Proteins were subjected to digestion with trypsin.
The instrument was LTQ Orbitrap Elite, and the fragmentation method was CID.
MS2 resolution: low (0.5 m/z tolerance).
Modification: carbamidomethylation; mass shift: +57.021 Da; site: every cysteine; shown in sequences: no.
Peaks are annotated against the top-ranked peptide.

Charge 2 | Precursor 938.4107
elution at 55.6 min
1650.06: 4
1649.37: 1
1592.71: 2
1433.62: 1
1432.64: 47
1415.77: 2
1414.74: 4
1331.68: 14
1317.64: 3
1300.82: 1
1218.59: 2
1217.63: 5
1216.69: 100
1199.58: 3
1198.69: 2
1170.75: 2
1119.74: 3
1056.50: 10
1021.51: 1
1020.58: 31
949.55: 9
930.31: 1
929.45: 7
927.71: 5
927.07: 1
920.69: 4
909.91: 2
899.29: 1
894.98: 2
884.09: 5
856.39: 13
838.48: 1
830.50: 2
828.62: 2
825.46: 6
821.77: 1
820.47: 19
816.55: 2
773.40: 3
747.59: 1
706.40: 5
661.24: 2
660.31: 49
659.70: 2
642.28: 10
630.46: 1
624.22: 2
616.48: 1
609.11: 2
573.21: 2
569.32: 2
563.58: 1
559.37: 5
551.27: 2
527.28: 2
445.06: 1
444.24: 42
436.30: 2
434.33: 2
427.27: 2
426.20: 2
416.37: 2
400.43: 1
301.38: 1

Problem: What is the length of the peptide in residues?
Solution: It has 17 residues.

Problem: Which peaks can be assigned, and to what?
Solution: b4-H2O 426.20; b4 or y4 444.24; y10-H2O++ 551.27; y5 559.37; b6-H2O 642.28; b6 660.31; b6 isotope 661.24; y6 706.40; y7 820.47; y15++ 825.46; b8 856.39; precursor-H2O++ 929.45; y8 949.55; y9 1020.58; y9 isotope 1021.51; b10 1056.50; y10 1119.74; y11-NH3 1199.58; y11 1216.69; y11 isotope 1217.63; b12 1317.64; y12 1331.68; b13 or y13 1432.64

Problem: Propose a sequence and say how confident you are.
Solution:
* PEGCTDPVAENFDPTAR (99%)

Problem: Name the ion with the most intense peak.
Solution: m/z 1216.69 is identified as y11, representing the last 11 residues (PVAENFDPTAR), charge 1+.

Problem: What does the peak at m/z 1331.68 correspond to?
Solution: For m/z 1331.68, the assignment is y12: the last 12 residues (DPVAENFDPTAR), charge 1+.

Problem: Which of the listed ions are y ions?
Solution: y5, y6, y7, y8, y9, y10, y11, y12 and y15.

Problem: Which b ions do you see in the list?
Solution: b6, b8, b10 and b12.